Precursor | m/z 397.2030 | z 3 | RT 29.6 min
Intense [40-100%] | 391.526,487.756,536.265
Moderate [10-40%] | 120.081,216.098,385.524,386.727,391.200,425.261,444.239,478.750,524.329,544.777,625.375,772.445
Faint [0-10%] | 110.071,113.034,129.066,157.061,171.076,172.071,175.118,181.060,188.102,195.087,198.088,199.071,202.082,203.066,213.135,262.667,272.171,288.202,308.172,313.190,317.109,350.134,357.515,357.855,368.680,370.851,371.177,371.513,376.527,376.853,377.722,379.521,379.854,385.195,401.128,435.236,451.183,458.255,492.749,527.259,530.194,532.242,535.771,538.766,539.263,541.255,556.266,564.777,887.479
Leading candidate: TNSDFTVHLR (prob. 99%)
Precursor error: -1.3 ppm | Explained intensity: 78% | Backbone bonds with an ion: 9 of 9 | Precursor neutral mass: 1188.587 Da
Fragment matches: 175.118 [y1 +R], 288.202 [y2 +L], 425.261 [y3 +H], 213.135 [y3²⁺], 524.329 [y4 +V], 262.667 [y4²⁺], 625.375 [y5 +T], 313.190 [y5²⁺], 772.445 [y6 +F], 386.727 [y6²⁺], 887.479 [y7 +D], 444.239 [y7²⁺], 487.756 [y8²⁺ +S], 544.777 [y9²⁺ +N], 216.098 [b2 +TN], 377.722 [y6-H2O²⁺], 435.236 [y7-H2O²⁺], 478.750 [y8-H2O²⁺], 535.771 [y9-H2O²⁺], 536.265 [y9-NH3²⁺], 198.088 [b2-H2O], 199.071 [b2-NH3], 401.128 [b4-NH3], 188.102 [a2], 391.200 [precursor-H2O³⁺], 391.526 [precursor-NH3³⁺], 202.082 [internal-NS], 203.066 [internal-SD], 317.109 [internal-NSD], 350.134 [internal-SDF], 451.183 [internal-SDFT], 110.071 [immonium H], 120.081 [immonium F]

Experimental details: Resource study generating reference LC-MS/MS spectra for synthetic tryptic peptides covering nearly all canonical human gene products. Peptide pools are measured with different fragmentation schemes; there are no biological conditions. The sample: run type: standard. MS2 fragmentation method: HCD. No biological sample was used; the peptides were synthesised.